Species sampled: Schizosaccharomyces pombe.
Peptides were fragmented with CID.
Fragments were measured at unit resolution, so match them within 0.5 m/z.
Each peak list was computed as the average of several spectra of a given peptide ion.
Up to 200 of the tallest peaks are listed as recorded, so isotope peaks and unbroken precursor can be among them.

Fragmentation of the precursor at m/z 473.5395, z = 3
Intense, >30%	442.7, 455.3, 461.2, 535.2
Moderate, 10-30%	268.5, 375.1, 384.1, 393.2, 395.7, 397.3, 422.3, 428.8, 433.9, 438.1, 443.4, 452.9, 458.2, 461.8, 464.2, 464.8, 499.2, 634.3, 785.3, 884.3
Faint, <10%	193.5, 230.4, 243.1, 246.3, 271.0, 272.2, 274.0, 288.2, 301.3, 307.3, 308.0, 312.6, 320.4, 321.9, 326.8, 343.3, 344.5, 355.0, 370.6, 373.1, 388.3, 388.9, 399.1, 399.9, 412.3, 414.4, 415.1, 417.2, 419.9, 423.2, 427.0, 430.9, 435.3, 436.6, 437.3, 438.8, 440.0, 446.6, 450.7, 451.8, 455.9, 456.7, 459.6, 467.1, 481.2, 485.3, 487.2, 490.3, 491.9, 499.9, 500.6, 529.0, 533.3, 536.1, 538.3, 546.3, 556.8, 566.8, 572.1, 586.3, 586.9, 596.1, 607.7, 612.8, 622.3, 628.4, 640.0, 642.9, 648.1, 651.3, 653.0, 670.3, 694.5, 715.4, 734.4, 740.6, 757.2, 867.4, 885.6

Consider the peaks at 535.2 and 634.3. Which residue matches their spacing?
A residue mass of 99.1, that of valine (V), matches the observed gap of 99.1.

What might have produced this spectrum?
DDHLGSC(cam)VIDC(cam)K (99%)

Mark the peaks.
422.3 y3, 535.2 y4, 634.3 y5, 481.2 b4, 538.3 b5, 785.3 b7, 393.2 b7++, 884.3 b8, 442.7 b8++, 499.2 b9++, 384.1 b7-H2O++, 433.9 b8-H2O++, 461.2 y8-H2O++ or y8-NH3++, 423.2 y3 isotope, 536.1 y4 isotope

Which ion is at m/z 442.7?
The ion at m/z 442.7 is b8++, corresponding to the first 8 residues (DDHLGSCV), charge 2+.

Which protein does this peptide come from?
Uncharacterized protein PYUK71.03c (SPAPYUK71.03c, Q9UT00), residues 1114 to 1125.

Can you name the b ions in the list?
b4, b5, b7, b8 and b9.

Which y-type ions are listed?
y3, y4 and y5.